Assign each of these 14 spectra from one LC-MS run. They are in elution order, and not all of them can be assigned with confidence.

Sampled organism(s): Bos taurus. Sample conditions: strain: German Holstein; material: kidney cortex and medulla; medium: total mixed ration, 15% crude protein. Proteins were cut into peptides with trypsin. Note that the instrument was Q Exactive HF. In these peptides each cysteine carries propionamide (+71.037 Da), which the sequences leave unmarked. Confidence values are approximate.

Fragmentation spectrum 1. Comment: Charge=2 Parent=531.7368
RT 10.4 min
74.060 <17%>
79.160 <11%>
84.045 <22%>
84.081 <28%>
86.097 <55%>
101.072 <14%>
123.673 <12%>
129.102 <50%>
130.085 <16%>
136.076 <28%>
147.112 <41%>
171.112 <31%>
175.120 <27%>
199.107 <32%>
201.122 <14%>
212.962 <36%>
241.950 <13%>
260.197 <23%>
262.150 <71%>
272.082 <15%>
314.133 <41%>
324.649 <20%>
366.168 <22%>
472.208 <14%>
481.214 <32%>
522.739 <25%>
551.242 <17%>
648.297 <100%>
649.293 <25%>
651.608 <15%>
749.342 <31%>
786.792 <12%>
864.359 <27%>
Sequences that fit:
1. TPDTPSSDSR - confident, 99%
Labelled peaks: y1 at 175.120; y2 at 262.150; y5 at 551.242; y6 at 648.297; y6²⁺ at 324.649; y7 at 749.342; y8 at 864.359; y9²⁺ at 481.214; b2 at 199.107; b3 at 314.133; y7-H2O²⁺ at 366.168; y9-H2O²⁺ at 472.208; a1 at 74.060; a2 at 171.112; precursor-H2O²⁺ at 522.739

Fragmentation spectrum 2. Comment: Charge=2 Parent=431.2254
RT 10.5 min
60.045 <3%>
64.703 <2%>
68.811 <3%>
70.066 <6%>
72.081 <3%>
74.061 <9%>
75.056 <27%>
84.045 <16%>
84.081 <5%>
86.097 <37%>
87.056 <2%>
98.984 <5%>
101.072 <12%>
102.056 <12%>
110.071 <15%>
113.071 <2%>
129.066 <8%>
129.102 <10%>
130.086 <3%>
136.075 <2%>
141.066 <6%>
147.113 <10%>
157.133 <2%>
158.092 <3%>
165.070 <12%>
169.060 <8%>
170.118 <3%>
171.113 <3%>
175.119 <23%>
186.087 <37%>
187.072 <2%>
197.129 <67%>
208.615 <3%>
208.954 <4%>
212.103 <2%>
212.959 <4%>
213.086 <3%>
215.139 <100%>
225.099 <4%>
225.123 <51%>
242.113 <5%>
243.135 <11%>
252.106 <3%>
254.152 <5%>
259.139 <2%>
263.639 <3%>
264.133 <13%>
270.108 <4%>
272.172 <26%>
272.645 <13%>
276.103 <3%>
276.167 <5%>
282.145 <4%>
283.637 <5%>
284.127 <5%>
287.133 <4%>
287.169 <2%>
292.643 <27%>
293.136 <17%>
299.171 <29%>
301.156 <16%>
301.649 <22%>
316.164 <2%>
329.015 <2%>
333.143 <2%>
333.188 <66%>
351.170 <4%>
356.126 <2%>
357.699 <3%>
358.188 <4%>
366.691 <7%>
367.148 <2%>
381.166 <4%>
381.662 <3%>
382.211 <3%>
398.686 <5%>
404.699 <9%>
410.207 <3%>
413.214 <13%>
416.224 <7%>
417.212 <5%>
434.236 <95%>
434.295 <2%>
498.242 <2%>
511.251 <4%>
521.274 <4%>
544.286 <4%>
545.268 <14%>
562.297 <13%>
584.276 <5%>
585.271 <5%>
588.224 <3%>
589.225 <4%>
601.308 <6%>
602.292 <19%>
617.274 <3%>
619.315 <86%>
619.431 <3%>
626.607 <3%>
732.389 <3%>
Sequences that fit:
1. ELGQTGTR - confident, 99%
Labelled peaks: y1 at 175.119; y2 at 276.167; y3 at 333.188; y4 at 434.236; y5 at 562.297; y6 at 619.315; b2 at 243.135; y1-NH3 at 158.092; y2-NH3 at 259.139; y3-NH3 at 316.164; y4-H2O at 416.224; y4-NH3 at 417.212; y4-H2O²⁺ at 208.615; y5-H2O at 544.286; y5-NH3 at 545.268; y5-H2O²⁺ at 272.645; y6-H2O at 601.308; y6-NH3 at 602.292; y6-H2O²⁺ at 301.156; y6-NH3²⁺ at 301.649; y7-H2O²⁺ at 357.699; y7-NH3²⁺ at 358.188; b2-H2O at 225.123; b3-H2O at 282.145; b4-H2O at 410.207; b5-H2O at 511.251; a1 at 102.056; a2 at 215.139; int(LG) at 171.113; int(GQ) at 186.087; int(GQT) at 287.133; int(LGQ) at 299.171; T immonium at 74.061; E-H2O immonium at 84.045; L/I immonium at 86.097; Q immonium at 101.072

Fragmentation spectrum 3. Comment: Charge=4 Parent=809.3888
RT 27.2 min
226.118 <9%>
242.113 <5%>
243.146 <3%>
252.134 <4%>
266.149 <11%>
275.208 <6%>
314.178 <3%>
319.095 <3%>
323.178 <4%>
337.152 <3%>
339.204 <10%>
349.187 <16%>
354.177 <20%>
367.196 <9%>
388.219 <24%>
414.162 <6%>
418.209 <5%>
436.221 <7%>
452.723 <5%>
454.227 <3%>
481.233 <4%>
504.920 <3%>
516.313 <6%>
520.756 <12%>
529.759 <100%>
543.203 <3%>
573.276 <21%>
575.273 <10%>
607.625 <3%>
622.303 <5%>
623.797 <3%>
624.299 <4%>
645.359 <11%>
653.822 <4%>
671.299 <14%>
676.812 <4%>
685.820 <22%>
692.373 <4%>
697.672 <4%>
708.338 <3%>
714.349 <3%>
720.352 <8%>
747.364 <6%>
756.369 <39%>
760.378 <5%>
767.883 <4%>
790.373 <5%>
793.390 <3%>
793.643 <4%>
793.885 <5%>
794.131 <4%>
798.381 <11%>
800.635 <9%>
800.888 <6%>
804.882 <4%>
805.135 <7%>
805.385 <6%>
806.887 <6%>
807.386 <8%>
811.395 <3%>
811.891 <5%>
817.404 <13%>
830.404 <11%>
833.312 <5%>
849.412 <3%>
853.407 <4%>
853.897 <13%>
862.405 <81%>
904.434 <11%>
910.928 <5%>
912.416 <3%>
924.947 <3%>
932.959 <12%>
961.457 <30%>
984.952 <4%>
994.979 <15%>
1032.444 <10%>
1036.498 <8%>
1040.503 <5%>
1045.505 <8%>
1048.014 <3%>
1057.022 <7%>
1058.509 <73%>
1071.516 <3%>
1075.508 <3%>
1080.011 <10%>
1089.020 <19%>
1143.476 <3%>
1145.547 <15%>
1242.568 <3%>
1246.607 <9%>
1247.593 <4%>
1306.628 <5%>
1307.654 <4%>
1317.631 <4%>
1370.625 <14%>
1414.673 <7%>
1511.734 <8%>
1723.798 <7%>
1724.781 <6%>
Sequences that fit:
1. [Acetyl]-M[Oxidation]EEGGRDKAPLQPQQPPATSPGSGDEKPSGK - confident, 99%
Labelled peaks: y4 at 388.219; y5 at 516.313; y6 at 645.359; y6²⁺ at 323.178; y7 at 760.378; y8 at 817.404; y9 at 904.434; y9²⁺ at 452.723; y10 at 961.457; y10²⁺ at 481.233; y11 at 1058.509; y11²⁺ at 529.759; y12 at 1145.547; y12²⁺ at 573.276; y13 at 1246.607; y13²⁺ at 623.797; y14 at 1317.631; y15 at 1414.673; y16 at 1511.734; y16²⁺ at 756.369; y19²⁺ at 932.959; y19³⁺ at 622.303; b2 at 319.095; b7 at 833.312; b9 at 1032.444; b11 at 1242.568; b12 at 1370.625; b12²⁺ at 685.820; b14²⁺ at 798.381; b15 at 1723.798; b15²⁺ at 862.405; b15³⁺ at 575.273; b16²⁺ at 910.928; b16³⁺ at 607.625; b18²⁺ at 994.979; b19²⁺ at 1045.505; b20²⁺ at 1089.020; y6-H2O²⁺ at 314.178; y11-H2O at 1040.503; y11-H2O²⁺ at 520.756; y16-H2O²⁺ at 747.364; y17-H2O²⁺ at 811.395; y17-NH3²⁺ at 811.891; b12-CH4SO at 1306.628; b12-H2O²⁺ at 676.812; b15-H2O²⁺ at 853.407; b15-NH3²⁺ at 853.897; b19-H2O²⁺ at 1036.498; b20-H2O²⁺ at 1080.011; precursor-CH4SO⁴⁺ at 793.390; precursor-H2O⁴⁺ at 804.882; precursor-NH3⁴⁺ at 805.135; int(QP) at 226.118; int(SPG) at 242.113; int(PPA) at 266.149; int(PLQ) at 339.204; int(QPQ) at 354.177; int(PPAT) at 367.196; int(PGSGD) at 414.162; int(PPATS) at 454.227; int(PGSGDE) at 543.203; int(PLQPQQ) at 692.373; y13²⁺ 13C at 624.299; precursor-CH4SO⁴⁺ 13C at 793.643; precursor-NH3⁴⁺ 13C at 805.385

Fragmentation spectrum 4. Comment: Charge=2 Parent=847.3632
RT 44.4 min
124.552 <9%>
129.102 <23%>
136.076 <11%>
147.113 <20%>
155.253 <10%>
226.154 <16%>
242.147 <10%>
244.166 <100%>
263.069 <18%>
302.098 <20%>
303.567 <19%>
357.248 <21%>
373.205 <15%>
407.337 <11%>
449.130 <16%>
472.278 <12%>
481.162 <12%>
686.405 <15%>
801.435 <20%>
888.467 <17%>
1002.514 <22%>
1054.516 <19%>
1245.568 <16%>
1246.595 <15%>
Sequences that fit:
1. DGEM[Oxidation]DQNSDTLDLPK - confident, 99%
Labelled peaks: y1 at 147.113; y2 at 244.166; y3 at 357.248; y4 at 472.278; y6 at 686.405; y7 at 801.435; y8 at 888.467; y9 at 1002.514; b3 at 302.098; b4 at 449.130; y1-H2O at 129.102; y2-H2O at 226.154; int(M[Oxidation]D) at 263.069

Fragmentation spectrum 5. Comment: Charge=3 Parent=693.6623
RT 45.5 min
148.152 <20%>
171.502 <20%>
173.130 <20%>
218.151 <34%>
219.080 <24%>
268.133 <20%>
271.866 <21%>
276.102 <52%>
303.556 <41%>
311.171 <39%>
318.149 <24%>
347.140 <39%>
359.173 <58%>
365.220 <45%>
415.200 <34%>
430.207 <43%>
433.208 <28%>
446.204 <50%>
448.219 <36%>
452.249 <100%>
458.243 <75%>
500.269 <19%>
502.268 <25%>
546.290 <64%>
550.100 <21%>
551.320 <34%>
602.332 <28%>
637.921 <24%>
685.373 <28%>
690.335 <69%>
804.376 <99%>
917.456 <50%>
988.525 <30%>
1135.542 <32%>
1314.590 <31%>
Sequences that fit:
1. GAM[Oxidation]AVIDGNVM[Oxidation]AINPSEETK - probable, 90%
Labelled peaks: y6 at 690.335; y7 at 804.376; y8 at 917.456; y10 at 1135.542; b3 at 276.102; b4 at 347.140; b5 at 446.204; int(M[Oxidation]AV) at 318.149

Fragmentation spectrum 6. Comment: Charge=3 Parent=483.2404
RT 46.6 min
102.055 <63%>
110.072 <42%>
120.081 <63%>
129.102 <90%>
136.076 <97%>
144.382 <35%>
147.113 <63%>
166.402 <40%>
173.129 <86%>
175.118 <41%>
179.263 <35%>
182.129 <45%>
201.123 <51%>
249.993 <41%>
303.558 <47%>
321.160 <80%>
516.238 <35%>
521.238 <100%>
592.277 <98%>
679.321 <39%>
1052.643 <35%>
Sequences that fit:
1. TVGNIEELAAECK - probable, 90%
Labelled peaks: y1 at 147.113; y2 at 321.160; y4 at 521.238; y5 at 592.277; b2 at 201.123; y1-H2O at 129.102; a2 at 173.129; E immonium at 102.055

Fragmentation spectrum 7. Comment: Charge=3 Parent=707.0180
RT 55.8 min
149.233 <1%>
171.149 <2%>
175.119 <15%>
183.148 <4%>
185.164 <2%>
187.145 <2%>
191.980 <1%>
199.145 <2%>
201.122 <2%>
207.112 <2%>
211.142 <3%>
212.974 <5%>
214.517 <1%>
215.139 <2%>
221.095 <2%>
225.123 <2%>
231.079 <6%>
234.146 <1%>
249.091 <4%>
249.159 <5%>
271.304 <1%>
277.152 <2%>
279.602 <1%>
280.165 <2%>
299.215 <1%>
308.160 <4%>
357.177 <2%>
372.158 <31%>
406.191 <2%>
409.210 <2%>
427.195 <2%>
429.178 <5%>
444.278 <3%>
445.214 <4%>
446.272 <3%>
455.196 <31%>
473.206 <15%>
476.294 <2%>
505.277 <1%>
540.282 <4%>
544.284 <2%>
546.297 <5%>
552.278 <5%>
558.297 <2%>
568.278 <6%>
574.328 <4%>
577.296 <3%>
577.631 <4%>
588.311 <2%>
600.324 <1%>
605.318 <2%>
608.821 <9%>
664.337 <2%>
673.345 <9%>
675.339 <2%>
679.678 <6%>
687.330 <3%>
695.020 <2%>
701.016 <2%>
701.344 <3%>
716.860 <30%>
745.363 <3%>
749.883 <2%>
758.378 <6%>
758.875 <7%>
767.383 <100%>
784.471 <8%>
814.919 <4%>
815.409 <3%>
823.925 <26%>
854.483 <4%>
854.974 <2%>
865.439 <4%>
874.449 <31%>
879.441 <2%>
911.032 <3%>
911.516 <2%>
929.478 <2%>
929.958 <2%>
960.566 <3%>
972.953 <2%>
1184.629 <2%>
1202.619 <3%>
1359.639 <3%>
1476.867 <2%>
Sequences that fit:
1. [Gln->pyro-Glu]-QLM[Oxidation]TLTSELSQARDENKR - confident, 99%
Labelled peaks: y1 at 175.119; y4 at 546.297; y9²⁺ at 552.278; y10²⁺ at 608.821; y11²⁺ at 673.345; y12²⁺ at 716.860; y13²⁺ at 767.383; y14²⁺ at 823.925; y15²⁺ at 874.449; b2 at 225.123; b3 at 372.158; b4 at 473.206; y11-H2O²⁺ at 664.337; y13-H2O²⁺ at 758.378; y13-NH3²⁺ at 758.875; y14-H2O²⁺ at 814.919; y14-NH3²⁺ at 815.409; y15-H2O²⁺ at 865.439; b2-H2O at 207.112; b3-CH4SO at 308.160; b4-CH4SO at 409.210; b4-H2O at 455.196; b5-H2O at 568.278; a4 at 445.214; precursor-H2O³⁺ at 701.016; precursor-NH3³⁺ at 701.344; int(TL-CO) at 187.145; int(LS) at 201.122; int(TL) at 215.139; int(M[Oxidation]T-CO) at 221.095; int(M[Oxidation]T-H2O) at 231.079; int(M[Oxidation]T) at 249.091

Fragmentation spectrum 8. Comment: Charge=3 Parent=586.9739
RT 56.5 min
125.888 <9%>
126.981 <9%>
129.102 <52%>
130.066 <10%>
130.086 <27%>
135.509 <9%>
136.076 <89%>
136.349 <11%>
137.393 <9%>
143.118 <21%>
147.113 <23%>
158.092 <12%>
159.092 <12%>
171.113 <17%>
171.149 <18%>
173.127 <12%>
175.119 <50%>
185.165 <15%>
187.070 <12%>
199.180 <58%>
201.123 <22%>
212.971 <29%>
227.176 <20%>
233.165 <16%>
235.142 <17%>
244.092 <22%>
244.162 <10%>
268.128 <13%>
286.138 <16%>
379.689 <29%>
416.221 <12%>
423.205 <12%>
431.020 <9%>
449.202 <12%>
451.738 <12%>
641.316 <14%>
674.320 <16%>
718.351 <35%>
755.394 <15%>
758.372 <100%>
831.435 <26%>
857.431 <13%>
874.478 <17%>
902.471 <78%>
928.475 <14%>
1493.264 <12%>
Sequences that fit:
1. ERGVEFLAVPSTYYK - probable, 90%
Labelled peaks: y1 at 147.113; y6 at 758.372; y6²⁺ at 379.689; y7 at 857.431; y8 at 928.475; b6 at 718.351; b7 at 831.435; b7²⁺ at 416.221; b8 at 902.471; b8²⁺ at 451.738; y1-H2O at 129.102; y1-NH3 at 130.086; a8 at 874.478; int(AV-CO) at 143.118; int(AV) at 171.113; int(GVE-H2O) at 268.128; int(GVE) at 286.138; int(PSTY) at 449.202; Y immonium at 136.076

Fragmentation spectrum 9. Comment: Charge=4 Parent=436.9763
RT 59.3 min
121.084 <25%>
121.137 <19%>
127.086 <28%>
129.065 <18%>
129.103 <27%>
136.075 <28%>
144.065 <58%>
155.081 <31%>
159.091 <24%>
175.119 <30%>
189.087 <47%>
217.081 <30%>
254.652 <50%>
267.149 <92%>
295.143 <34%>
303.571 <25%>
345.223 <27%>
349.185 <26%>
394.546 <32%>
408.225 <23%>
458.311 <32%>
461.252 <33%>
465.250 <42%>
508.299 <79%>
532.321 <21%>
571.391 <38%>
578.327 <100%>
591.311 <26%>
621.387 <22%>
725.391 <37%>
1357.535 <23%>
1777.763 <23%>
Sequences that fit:
1. DTFSIHYLM[Oxidation]LPHVR - probable, 90%
Labelled peaks: y1 at 175.119; y4 at 508.299; y4²⁺ at 254.652; y5 at 621.387; y9²⁺ at 591.311; y9³⁺ at 394.546; y11³⁺ at 461.252; b2 at 217.081; a2 at 189.087; Y immonium at 136.075

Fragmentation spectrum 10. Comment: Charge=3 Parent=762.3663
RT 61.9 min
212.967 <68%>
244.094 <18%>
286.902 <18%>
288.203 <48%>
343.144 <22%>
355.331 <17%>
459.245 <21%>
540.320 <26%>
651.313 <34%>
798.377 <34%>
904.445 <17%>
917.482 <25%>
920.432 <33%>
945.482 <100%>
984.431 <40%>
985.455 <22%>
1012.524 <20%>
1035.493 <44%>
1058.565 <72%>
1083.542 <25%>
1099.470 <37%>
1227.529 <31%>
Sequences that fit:
1. CSVIRDSLLQDGEFTM[Oxidation]DLR - probable, 90%
Labelled peaks: y2 at 288.203; y5 at 651.313; y6 at 798.377; y9 at 1099.470; y10 at 1227.529; b8 at 945.482; b9 at 1058.565; b3-H2O at 343.144; a8 at 917.482; int(QD) at 244.094

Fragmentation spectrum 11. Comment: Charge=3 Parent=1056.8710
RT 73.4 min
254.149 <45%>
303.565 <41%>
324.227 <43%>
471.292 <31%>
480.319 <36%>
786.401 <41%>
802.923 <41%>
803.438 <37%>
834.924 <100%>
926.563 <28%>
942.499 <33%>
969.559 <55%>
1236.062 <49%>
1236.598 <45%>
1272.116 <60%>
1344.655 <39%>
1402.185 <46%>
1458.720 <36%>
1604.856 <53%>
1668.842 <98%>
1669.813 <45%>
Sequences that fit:
1. GVPIIFADELDDSKPPPSSSM[Oxidation]PLILQEEK - possible, 60%
Labelled peaks: y8 at 969.559; y14²⁺ at 786.401; y15 at 1668.842; y15²⁺ at 834.924; b3 at 254.149; b5 at 480.319; b9 at 942.499; y15-CH4SO at 1604.856; y15-CH4SO²⁺ at 802.923; int(PII) at 324.227; int(PIIF) at 471.292

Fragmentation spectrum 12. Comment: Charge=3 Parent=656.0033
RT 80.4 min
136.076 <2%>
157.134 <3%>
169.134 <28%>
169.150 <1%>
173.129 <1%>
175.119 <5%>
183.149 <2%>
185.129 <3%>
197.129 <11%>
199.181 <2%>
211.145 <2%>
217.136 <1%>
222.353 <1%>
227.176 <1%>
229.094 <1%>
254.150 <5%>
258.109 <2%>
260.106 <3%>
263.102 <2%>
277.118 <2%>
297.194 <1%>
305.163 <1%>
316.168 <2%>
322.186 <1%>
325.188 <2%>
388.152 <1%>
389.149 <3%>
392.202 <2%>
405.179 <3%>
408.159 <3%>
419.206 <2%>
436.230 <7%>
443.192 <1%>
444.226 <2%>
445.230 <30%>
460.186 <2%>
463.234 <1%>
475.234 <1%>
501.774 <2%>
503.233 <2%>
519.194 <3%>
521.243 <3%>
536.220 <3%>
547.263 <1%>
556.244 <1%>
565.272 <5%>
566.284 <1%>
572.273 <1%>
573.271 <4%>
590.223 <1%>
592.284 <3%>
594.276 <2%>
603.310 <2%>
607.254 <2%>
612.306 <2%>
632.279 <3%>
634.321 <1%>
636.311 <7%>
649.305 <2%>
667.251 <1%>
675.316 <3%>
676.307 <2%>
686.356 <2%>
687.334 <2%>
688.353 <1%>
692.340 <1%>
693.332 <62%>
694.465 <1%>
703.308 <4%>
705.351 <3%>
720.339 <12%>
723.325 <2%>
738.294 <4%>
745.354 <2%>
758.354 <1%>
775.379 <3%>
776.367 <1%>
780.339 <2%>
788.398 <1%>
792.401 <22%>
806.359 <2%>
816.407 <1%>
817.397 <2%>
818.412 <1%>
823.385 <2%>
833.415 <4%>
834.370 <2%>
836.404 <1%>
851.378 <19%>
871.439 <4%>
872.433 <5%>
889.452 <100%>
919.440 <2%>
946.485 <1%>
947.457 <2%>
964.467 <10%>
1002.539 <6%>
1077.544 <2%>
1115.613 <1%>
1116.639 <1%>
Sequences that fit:
1. LAMQEFMILPVGAENFR - confident, 99%
Labelled peaks: y1 at 175.119; y2 at 322.186; y3 at 436.230; y4 at 565.272; y5 at 636.311; y6 at 693.332; y7 at 792.401; y8 at 889.452; y8²⁺ at 445.230; y9 at 1002.539; y9²⁺ at 501.774; y10 at 1115.613; b2 at 185.129; b3 at 316.168; b4 at 444.226; b5 at 573.271; b6 at 720.339; b7 at 851.378; b8 at 964.467; b9 at 1077.544; y2-NH3 at 305.163; y3-NH3 at 419.206; y4-H2O at 547.263; y6-H2O at 675.316; y6-NH3 at 676.307; y7-NH3 at 775.379; y8-H2O at 871.439; y8-NH3 at 872.433; y14-NH3²⁺ at 817.397; b5-NH3 at 556.244; b6-NH3 at 703.308; a2 at 157.134; a6 at 692.340; a7 at 823.385; int(PV-CO) at 169.134; int(LP-CO) at 183.149; int(PV) at 197.129; int(IL-CO) at 199.181; int(LP) at 211.145; int(IL) at 227.176; int(PVG) at 254.150; int(QE) at 258.109; int(MQ) at 260.106; int(EF) at 277.118; int(PVGA) at 325.188; int(MQE) at 389.149; int(FMI) at 392.202; int(QEF) at 405.179; int(EFM) at 408.159; int(AMQE) at 460.186; int(EFMI) at 521.243; int(MQEF) at 536.220

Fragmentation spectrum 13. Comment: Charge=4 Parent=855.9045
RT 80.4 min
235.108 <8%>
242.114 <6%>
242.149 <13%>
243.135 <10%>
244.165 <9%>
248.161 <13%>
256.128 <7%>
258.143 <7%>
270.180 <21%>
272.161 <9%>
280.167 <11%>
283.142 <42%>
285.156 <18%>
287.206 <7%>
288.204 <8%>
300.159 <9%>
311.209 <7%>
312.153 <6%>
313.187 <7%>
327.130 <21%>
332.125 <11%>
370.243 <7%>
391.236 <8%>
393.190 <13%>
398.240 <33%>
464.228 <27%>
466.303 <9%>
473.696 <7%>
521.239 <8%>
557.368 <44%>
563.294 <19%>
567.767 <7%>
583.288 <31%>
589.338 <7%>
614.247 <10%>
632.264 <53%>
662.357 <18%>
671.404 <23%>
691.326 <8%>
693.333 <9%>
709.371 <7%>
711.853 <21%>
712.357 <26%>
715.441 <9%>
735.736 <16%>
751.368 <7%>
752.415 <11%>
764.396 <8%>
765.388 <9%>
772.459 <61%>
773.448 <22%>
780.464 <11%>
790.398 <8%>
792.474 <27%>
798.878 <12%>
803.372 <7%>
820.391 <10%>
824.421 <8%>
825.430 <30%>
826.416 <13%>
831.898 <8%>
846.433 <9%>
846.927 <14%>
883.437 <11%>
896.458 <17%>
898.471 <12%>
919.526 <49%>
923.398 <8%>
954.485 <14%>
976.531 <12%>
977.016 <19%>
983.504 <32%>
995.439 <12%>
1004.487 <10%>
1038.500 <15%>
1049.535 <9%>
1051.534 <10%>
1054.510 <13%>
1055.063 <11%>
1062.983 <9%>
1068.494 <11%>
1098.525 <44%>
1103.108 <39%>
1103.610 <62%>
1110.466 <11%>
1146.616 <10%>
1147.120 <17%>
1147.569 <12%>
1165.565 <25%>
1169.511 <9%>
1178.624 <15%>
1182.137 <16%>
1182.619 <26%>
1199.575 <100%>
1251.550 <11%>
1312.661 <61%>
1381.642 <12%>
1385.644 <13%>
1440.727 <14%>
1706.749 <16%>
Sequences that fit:
1. FSDPGQPM[Oxidation]SFVLEFHFEPNDYFTNPVLTK as its M+1 isotope - possible, 55%
2. FSDPGQPM[Oxidation]SFVLEFHFEPDDYFTNPVLTK - unlikely, 35%
Labelled peaks, assuming the first: y2 at 248.161; y5 at 557.368; y6 at 671.404; y7 at 772.459; y8 at 919.526; b2 at 235.108; b6 at 632.264; b10 at 1110.466; b20²⁺ at 1169.511; y5-H2O²⁺ at 270.180; b3-H2O at 332.125

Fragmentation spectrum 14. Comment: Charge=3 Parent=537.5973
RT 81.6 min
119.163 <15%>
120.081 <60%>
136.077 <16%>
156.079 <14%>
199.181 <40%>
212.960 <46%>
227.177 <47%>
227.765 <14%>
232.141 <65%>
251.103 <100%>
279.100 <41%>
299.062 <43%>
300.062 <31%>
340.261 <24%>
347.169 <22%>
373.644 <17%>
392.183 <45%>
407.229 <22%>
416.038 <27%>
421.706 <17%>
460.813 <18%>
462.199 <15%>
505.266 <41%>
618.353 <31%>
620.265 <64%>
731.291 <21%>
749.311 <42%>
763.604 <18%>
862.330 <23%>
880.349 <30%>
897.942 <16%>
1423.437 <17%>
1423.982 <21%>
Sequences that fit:
1. DYLLLLMEGTDDGR - confident, 99%
Labelled peaks: y2 at 232.141; y3 at 347.169; y4 at 462.199; y6 at 620.265; y7 at 749.311; y8 at 880.349; b2 at 279.100; b3 at 392.183; b4 at 505.266; b5 at 618.353; y7-H2O at 731.291; y8-H2O at 862.330; a2 at 251.103; int(LL-CO) at 199.181; int(LL) at 227.177; int(LLL) at 340.261; Y immonium at 136.077